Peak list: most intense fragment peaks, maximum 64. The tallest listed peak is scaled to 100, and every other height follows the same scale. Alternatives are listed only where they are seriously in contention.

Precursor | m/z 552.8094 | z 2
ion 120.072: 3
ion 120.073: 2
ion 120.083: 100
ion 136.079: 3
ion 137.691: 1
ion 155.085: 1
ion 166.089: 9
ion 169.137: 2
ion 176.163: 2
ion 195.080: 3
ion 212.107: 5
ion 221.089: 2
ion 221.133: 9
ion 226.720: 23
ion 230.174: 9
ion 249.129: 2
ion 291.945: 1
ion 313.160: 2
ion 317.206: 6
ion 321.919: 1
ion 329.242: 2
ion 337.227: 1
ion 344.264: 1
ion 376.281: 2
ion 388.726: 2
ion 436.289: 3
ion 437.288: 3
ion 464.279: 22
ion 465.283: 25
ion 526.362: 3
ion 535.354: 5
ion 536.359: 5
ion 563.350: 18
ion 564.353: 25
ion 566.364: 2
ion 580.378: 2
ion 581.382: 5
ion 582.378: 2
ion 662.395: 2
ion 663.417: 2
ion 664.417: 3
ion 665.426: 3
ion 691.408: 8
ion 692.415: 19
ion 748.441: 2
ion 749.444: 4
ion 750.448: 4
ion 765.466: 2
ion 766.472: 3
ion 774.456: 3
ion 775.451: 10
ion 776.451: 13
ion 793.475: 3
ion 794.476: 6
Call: (+229.16)-SFVQTFF 99%
Modified residues: a TMT 6/10/11-plex tag on the N-terminus | Elemental formula: C52[13C]4H78N9[15N]O13 | Monoisotopic mass: 1103.5854 Da | Intensity explained: 49% | Backbone bonds with an ion: 6 of 6 | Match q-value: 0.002 | Precursor neutral mass: 1103.604 Da | Residues the ladder does not order: none
Peak identities: 120.083 F immonium; 464.279 b2; 563.350 b3; 166.089 y1; 221.133 TF-CO internal; 230.174 cleaved tag; 691.408 b4; 317.206 b1; 535.354 a3; 774.456 b5-H2O; 436.289 a2; 313.160 y2; 663.417 a4; 249.129 TF internal

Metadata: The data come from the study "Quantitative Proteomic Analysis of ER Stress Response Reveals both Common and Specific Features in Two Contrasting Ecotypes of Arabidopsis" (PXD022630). The analysed material came from Arabidopsis thaliana. Experimental condition: material: whole seedlings. The sample was digested using trypsin. Precursors were fragmented using HCD; instrument: Q Exactive.